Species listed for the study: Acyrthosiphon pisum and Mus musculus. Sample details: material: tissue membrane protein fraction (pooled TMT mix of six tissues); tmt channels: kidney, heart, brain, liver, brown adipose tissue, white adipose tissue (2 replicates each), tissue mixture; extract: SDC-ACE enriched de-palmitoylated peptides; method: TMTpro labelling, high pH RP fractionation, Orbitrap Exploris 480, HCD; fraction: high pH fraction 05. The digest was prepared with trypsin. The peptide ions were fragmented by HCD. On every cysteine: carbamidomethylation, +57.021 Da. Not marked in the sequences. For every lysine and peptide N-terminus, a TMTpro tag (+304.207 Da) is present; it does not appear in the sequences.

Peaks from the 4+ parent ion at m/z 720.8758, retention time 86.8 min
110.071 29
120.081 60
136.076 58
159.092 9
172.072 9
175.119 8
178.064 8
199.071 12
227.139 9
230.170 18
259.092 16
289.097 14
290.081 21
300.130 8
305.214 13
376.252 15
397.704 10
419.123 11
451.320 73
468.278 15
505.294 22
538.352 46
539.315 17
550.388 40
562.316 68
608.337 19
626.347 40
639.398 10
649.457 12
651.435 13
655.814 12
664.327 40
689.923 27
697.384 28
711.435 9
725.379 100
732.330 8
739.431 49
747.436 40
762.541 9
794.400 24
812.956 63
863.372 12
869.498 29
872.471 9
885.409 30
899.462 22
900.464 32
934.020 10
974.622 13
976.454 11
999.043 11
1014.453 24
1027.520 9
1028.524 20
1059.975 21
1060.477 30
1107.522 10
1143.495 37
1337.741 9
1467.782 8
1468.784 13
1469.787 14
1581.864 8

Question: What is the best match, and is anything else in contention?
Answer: AEGYCEELMDTFRPDIVVK - 0.99

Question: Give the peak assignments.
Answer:
| m/z | ion |
|---|---|
| 120.08 | imm F |
| 136.08 | imm Y |
| 259.09 | internal-EE |
| 290.08 | internal-CE |
| 305.21 | whole tag |
| 376.25 | b1 |
| 419.12 | internal-CEE |
| 451.32 | y1 |
| 505.29 | b2 |
| 550.39 | y2 |
| 562.32 | b3 |
| 639.40 | y8++ |
| 649.46 | y3 |
| 689.92 | y9++ |
| 697.38 | a4 |
| 725.38 | b4 |
| 747.44 | y10++ |
| 762.54 | y4 |
| 812.96 | y11++ |
| 869.50 | y12++ |
| 885.41 | b5 |
| 934.02 | y13++ |
| 974.62 | y6 |
| 1014.45 | b6 |
| 1059.98 | b15++ |
| 1060.48 | b15++ isotope |
| 1107.52 | b16-H2O++ |
| 1143.50 | b7 |

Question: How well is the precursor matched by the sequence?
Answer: Computed m/z 720.8746, giving +1.6 ppm error.

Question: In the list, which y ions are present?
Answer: y1, y2, y3, y4, y6, y8, y9, y10, y11, y12 and y13.

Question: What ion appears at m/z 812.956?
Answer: That peak, m/z 812.956, is y11++: the last 11 residues (MDTFRPDIVVK), charge 2+.